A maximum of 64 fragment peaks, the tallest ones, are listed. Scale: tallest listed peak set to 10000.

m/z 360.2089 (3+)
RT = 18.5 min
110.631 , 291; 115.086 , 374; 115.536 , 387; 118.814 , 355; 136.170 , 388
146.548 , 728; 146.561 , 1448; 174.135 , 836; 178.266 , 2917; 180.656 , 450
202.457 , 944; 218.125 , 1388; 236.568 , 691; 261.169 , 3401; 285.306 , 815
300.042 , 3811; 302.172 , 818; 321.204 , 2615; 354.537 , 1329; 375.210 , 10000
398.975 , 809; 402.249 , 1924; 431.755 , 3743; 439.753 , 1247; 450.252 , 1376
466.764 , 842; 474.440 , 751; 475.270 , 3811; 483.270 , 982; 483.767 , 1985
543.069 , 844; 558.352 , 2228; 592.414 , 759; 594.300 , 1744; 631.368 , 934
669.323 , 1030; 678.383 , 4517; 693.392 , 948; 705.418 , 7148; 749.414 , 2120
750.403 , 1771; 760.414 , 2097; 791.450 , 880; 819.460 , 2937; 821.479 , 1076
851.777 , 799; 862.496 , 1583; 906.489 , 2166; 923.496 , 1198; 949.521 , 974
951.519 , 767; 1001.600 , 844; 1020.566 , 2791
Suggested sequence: RSNFRAISK
Estimated confidence: very strong
Modifications: none
Backbone bonds with an ion: 8 of 8
Taxon: Homo sapiens
Fragment annotation: c3 at 375.210; z6 at 705.418; c5 at 678.383; c8²⁺ at 475.270; c7²⁺ at 431.755; c2 at 261.169; z7 at 819.460; z5 at 558.352; z8 at 906.489; c6 at 749.414; z4 at 402.249; c7 at 862.496; z2 at 218.125; precursor-NH3³⁺ at 354.537; c8 at 949.521; b8²⁺ at 466.764; c1 at 174.135

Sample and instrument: The analysed material came from Homo sapiens. Sample conditions: clinical group: acute myeloid leukemia; extract: HLA-bound peptides (immunoprecipitation). The peptides under study were measured in the absence of a protease digestion step. MS2 fragmentation method: EThcD.